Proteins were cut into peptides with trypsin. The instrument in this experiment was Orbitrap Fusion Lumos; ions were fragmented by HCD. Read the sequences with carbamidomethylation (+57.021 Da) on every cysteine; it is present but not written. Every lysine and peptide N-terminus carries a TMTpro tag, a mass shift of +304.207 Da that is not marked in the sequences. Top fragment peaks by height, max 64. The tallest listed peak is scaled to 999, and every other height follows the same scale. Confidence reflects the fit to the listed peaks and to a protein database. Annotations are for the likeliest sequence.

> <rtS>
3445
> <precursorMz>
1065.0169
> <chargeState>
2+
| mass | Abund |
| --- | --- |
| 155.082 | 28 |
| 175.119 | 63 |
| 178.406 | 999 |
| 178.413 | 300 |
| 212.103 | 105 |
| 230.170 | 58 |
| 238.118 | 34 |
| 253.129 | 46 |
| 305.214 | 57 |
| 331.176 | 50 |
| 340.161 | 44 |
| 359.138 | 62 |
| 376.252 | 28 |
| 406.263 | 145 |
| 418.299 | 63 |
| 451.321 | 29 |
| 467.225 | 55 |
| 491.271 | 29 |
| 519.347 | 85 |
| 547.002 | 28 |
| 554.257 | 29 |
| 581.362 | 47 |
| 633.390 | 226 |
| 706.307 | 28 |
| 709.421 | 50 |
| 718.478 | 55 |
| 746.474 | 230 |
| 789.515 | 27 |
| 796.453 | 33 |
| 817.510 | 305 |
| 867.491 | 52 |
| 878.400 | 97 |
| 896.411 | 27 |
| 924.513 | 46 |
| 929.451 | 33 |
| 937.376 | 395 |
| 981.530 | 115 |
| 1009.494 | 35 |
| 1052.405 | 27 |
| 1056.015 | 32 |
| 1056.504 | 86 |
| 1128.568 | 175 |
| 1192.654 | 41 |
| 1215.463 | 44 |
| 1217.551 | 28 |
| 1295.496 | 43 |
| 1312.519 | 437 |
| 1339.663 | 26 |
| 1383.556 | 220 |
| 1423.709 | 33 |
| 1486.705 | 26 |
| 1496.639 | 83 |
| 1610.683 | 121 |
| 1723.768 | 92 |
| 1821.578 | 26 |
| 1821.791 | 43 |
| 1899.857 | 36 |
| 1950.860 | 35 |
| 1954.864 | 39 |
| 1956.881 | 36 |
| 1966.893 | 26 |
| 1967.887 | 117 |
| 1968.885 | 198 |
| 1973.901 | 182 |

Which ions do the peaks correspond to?
- y1, 175.119
- y5, 706.307
- y7, 937.376
- y8, 1052.405
- y9, 1215.463
- y10, 1312.519
- y11, 1383.556
- y12, 1496.639
- y13, 1610.683
- y14, 1723.768
- b1, 406.263
- b2, 519.347
- b3, 633.390
- b4, 746.474
- b5, 817.510
- b8, 1192.654
- b10, 1423.709
- y10-NH3, 1295.496
- a4, 718.478
- a5, 789.515
- precursor-H2O++, 1056.015
- precursor-NH3++, 1056.504
- cleaved tag, 305.214

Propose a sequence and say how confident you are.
{"TLNLAPYDACWNACR": "99%"}

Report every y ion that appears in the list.
y1, y5, y7, y8, y9, y10, y11, y12, y13 and y14.